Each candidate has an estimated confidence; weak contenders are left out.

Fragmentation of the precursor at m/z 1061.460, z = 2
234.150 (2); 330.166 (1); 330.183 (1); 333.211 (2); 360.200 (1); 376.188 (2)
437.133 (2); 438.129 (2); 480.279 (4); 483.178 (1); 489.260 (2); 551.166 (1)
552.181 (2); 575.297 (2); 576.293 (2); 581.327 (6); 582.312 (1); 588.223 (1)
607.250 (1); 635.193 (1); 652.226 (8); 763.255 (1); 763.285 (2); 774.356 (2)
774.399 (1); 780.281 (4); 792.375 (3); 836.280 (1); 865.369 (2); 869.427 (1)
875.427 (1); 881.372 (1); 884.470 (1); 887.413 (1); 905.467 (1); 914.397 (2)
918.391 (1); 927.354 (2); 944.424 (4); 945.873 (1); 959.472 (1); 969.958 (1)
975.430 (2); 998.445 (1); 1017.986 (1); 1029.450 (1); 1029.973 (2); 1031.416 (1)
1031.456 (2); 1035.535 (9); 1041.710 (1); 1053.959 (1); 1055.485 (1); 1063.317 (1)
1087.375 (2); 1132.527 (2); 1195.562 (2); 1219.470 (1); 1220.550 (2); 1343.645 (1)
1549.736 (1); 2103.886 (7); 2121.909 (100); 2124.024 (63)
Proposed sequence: SM(ox)SDNTQFC(cam)PEDLTFVSK (confident)
Mods: oxidation on M2 and carbamidomethylation on C9
Monoisotopic mass: 2120.9031 Da
Backbone bonds with an ion: 10 of 17
Protein's organism: Saccharomyces cerevisiae
Order not fixed by the main ion series: S1-M2, S3-D4, P10-L13, V16-K18
Peak labels: y(3) = 333.21; b(4) = 437.13; y(4) = 480.28; b(5) = 551.17; y(5) = 581.33; b(6)-CH4SO = 588.22; b(6)-NH3 = 635.19; b(6) = 652.23; b(7)-NH3 = 763.26; b(7) = 780.28; b(8) = 927.35; y(16)++ = 944.42; p-CH4SO++ = 1029.45; y(9) = 1035.54; b(9) = 1087.38; y(10) = 1195.56; p = 2121.91

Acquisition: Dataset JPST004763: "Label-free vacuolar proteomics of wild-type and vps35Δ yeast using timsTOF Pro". Source species: Saccharomyces cerevisiae. Experimental condition: strain: BY4741; material: isolated vacuoles; genotype: vps35 deletion; time: stationary phase. Digestion protease: trypsin. Spectrometer: timsTOF Pro.